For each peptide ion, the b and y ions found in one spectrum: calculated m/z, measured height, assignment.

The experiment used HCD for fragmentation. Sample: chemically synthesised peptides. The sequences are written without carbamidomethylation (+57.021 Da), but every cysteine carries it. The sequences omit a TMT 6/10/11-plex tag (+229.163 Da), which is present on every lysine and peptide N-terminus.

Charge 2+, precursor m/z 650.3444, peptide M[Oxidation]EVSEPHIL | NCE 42
pico 132.1019 intens. 1 <y1>, pico 245.1860 intens. 5 <y2>, pico 377.2056 intens. 8 <b1>, pico 382.2449 intens. 10 <y3>, pico 479.2976 intens. 10 <y4>, pico 506.2482 intens. 27 <b2>, pico 528.2551 intens. 5 <b7^2>, pico 605.3166 intens. 33 <b3>, pico 692.3486 intens. 26 <b4>, pico 821.3912 intens. 100 <b5>,
pico 918.4440 intens. 9 <b6>

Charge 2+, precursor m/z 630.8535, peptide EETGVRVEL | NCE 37
pico 132.1019 intens. 11 <y1>, pico 359.2128 intens. 44 <b1>, pico 360.2129 intens. 11 <y3>, pico 451.2507 intens. 100 <b6^2>, pico 451.7507 intens. 50 <y8^2>, pico 488.2554 intens. 44 <b2>, pico 500.7849 intens. 11 <b7^2>, pico 516.3140 intens. 6 <y4>, pico 565.3062 intens. 72 <b8^2>, pico 589.3031 intens. 22 <b3>,
pico 646.3245 intens. 89 <b4>, pico 672.4039 intens. 11 <y6>, pico 745.3929 intens. 44 <b5>, pico 773.4516 intens. 39 <y7>, pico 902.4942 intens. 28 <y8>

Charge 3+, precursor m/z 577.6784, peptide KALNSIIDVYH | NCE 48
pico 156.0768 intens. 100 <y1>, pico 294.2177 intens. 8 <b1^2>, pico 319.1401 intens. 8 <y2>, pico 329.7362 intens. 13 <b2^2>, pico 386.2783 intens. 17 <b3^2>, pico 443.2997 intens. 58 <b4^2>, pico 486.8158 intens. 56 <b5^2>, pico 543.3578 intens. 9 <b6^2>, pico 587.4281 intens. 8 <b1>, pico 599.8998 intens. 2 <b7^2>,
pico 657.4133 intens. 6 <b8^2>, pico 658.4652 intens. 4 <b2>, pico 771.5493 intens. 3 <b3>, pico 885.5922 intens. 6 <b4>, pico 972.6243 intens. 5 <b5>

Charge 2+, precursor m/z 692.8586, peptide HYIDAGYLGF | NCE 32
pico 166.0863 intens. 12 <y1>, pico 223.1077 intens. 12 <y2>, pico 336.1918 intens. 4 <y3>, pico 367.2291 intens. 9 <b1>, pico 415.2239 intens. 15 <b5^2>, pico 443.7346 intens. 75 <b6^2>, pico 525.2663 intens. 7 <b7^2>, pico 530.2924 intens. 13 <b2>, pico 643.3765 intens. 12 <b3>, pico 758.4034 intens. 22 <b4>,
pico 829.4406 intens. 11 <b5>, pico 886.4620 intens. 100 <b6>, pico 1049.5254 intens. 58 <b7>, pico 1162.6094 intens. 6 <b8>, pico 1219.6309 intens. 3 <b9>

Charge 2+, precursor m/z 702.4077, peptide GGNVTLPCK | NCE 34
pico 287.1917 intens. 6 <b1>, pico 344.2131 intens. 5 <b2>, pico 376.2757 intens. 15 <y1>, pico 458.2561 intens. 15 <b3>, pico 536.3064 intens. 3 <y2>, pico 557.3245 intens. 21 <b4>, pico 633.3591 intens. 100 <y3>, pico 658.3721 intens. 39 <b5>, pico 746.4432 intens. 16 <y4>, pico 771.4562 intens. 54 <b6>,
pico 847.4909 intens. 16 <y5>, pico 946.5593 intens. 4 <y6>, pico 1028.5397 intens. 3 <b8>, pico 1117.6237 intens. 2 <y8>

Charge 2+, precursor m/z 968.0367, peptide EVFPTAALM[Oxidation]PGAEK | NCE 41
pico 359.2128 intens. 100 <b1>, pico 376.2757 intens. 33 <y1>, pico 458.2812 intens. 68 <b2>, pico 505.3183 intens. 11 <y2>, pico 576.3555 intens. 6 <y3>, pico 605.3496 intens. 38 <b3>, pico 633.3769 intens. 6 <y4>, pico 702.4024 intens. 3 <b4>, pico 730.4297 intens. 44 <y5>, pico 803.4501 intens. 9 <b5>,
pico 874.4872 intens. 9 <b6>, pico 945.5243 intens. 10 <b7>, pico 1058.6084 intens. 3 <b8>

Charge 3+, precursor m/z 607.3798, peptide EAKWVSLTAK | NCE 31
pico 331.2259 intens. 4 <y4^2>, pico 359.2128 intens. 13 <b1>, pico 376.2757 intens. 23 <y1>, pico 394.2575 intens. 21 <b3^2>, pico 430.2499 intens. 5 <b2>, pico 447.3128 intens. 24 <y2>, pico 487.2972 intens. 36 <b4^2>, pico 536.8314 intens. 100 <b5^2>, pico 548.3605 intens. 40 <y3>, pico 580.3474 intens. 50 <b6^2>,
pico 636.8895 intens. 40 <b7^2>, pico 661.4446 intens. 21 <y4>, pico 687.4133 intens. 32 <b8^2>, pico 695.9448 intens. 10 <y8^2>, pico 731.4633 intens. 25 <y9^2>, pico 748.4766 intens. 72 <y5>, pico 847.5450 intens. 15 <y6>, pico 973.5871 intens. 2 <b4>, pico 1033.6244 intens. 10 <y7>

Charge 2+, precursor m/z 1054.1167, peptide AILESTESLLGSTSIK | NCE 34
pico 301.2073 intens. 69 <b1>, pico 376.2757 intens. 100 <y1>, pico 414.2914 intens. 89 <b2>, pico 489.3598 intens. 23 <y2>, pico 527.3754 intens. 59 <b3>, pico 576.3918 intens. 34 <y3>, pico 656.4180 intens. 72 <b4>, pico 677.4395 intens. 23 <y4>, pico 743.4501 intens. 26 <b5>, pico 764.4716 intens. 22 <y5>,
pico 821.4930 intens. 81 <y6>, pico 844.4977 intens. 15 <b6>, pico 934.5771 intens. 45 <y7>, pico 973.5403 intens. 30 <b7>, pico 1047.6611 intens. 16 <y8>, pico 1060.5724 intens. 36 <b8>, pico 1134.6931 intens. 28 <y9>, pico 1173.6565 intens. 25 <b9>, pico 1263.7357 intens. 13 <y10>, pico 1286.7405 intens. 32 <b10>,
pico 1343.7620 intens. 9 <b11>, pico 1364.7834 intens. 13 <y11>, pico 1430.7939 intens. 5 <b12>, pico 1451.8154 intens. 23 <y12>, pico 1580.8580 intens. 13 <y13>, pico 1618.8737 intens. 1 <b14>, pico 1693.9421 intens. 10 <y14>, pico 1731.9578 intens. 2 <b15>, pico 1807.0261 intens. 5 <y15>

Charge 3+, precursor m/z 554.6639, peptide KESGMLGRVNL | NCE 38
pico 132.1019 intens. 8 <y1>, pico 246.1448 intens. 18 <y2>, pico 294.2177 intens. 27 <b1^2>, pico 358.7390 intens. 56 <b2^2>, pico 402.2550 intens. 26 <b3^2>, pico 430.7657 intens. 33 <b4^2>, pico 496.2860 intens. 100 <b5^2>, pico 501.3144 intens. 5 <y4>, pico 552.8280 intens. 74 <b6^2>, pico 558.3358 intens. 25 <y5>,
pico 581.3387 intens. 47 <b7^2>, pico 587.4281 intens. 4 <b1>, pico 659.3893 intens. 3 <b8^2>, pico 671.4199 intens. 14 <y6>, pico 708.9235 intens. 3 <b9^2>, pico 802.4604 intens. 5 <y7>, pico 859.4818 intens. 15 <y8>, pico 946.5139 intens. 21 <y9>, pico 991.5647 intens. 3 <b5>, pico 1075.5564 intens. 14 <y10>

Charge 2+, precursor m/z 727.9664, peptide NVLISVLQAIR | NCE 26
pico 175.1190 intens. 86 <y1>, pico 288.2030 intens. 6 <y2>, pico 344.2131 intens. 83 <b1>, pico 359.2401 intens. 8 <y3>, pico 443.2816 intens. 100 <b2>, pico 487.2987 intens. 11 <y4>, pico 556.3656 intens. 84 <b3>, pico 600.3828 intens. 16 <y5>, pico 669.4497 intens. 67 <b4>

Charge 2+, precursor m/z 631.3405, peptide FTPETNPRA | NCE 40
pico 229.1295 intens. 28 <y4^2>, pico 343.2088 intens. 52 <y3>, pico 377.2386 intens. 88 <b1>, pico 457.2518 intens. 9 <y4>, pico 478.2863 intens. 100 <b2>, pico 558.2994 intens. 58 <y5>, pico 586.8167 intens. 12 <b8^2>, pico 687.3420 intens. 5 <y6>, pico 704.3817 intens. 56 <b4>, pico 784.3948 intens. 57 <y7>,
pico 805.4293 intens. 24 <b5>, pico 885.4424 intens. 24 <y8>, pico 919.4723 intens. 29 <b6>, pico 1016.5250 intens. 9 <b7>

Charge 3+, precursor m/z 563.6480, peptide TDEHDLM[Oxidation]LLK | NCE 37
pico 356.6768 intens. 20 <b4^2>, pico 376.2757 intens. 31 <y1>, pico 414.1903 intens. 100 <b5^2>, pico 446.2448 intens. 20 <b2>, pico 470.7323 intens. 20 <b6^2>, pico 489.3598 intens. 36 <y2>, pico 544.2500 intens. 22 <b7^2>, pico 575.2874 intens. 28 <b3>, pico 600.7921 intens. 1 <b8^2>, pico 602.4438 intens. 27 <y3>,
pico 712.3463 intens. 5 <b4>, pico 749.4792 intens. 5 <y4>, pico 827.3733 intens. 11 <b5>, pico 862.5634 intens. 2 <y5>, pico 940.4573 intens. 2 <b6>, pico 977.5903 intens. 1 <y6>

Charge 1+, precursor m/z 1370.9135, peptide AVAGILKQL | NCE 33
pico 301.2073 intens. 13 <b1>, pico 400.2757 intens. 25 <b2>, pico 471.3128 intens. 22 <b3>, pico 528.3343 intens. 31 <b4>, pico 617.4184 intens. 46 <y3>, pico 641.4184 intens. 63 <b5>, pico 730.5024 intens. 51 <y4>, pico 754.5024 intens. 51 <b6>, pico 843.5865 intens. 10 <y5>, pico 900.6080 intens. 38 <y6>,
pico 971.6451 intens. 36 <y7>, pico 1070.7135 intens. 23 <y8>, pico 1111.7604 intens. 100 <b7>, pico 1239.8190 intens. 68 <b8>

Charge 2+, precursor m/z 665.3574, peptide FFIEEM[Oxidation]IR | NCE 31
pico 175.1190 intens. 90 <y1>, pico 288.2030 intens. 16 <y2>, pico 377.2386 intens. 72 <b1>, pico 435.2384 intens. 18 <y3>, pico 524.3070 intens. 53 <b2>, pico 564.2810 intens. 26 <y4>, pico 637.3911 intens. 65 <b3>, pico 693.3236 intens. 11 <y5>, pico 766.4337 intens. 100 <b4>, pico 806.4077 intens. 15 <y6>,
pico 895.4763 intens. 98 <b5>, pico 953.4761 intens. 30 <y7>, pico 1042.5117 intens. 31 <b6>, pico 1155.5957 intens. 11 <b7>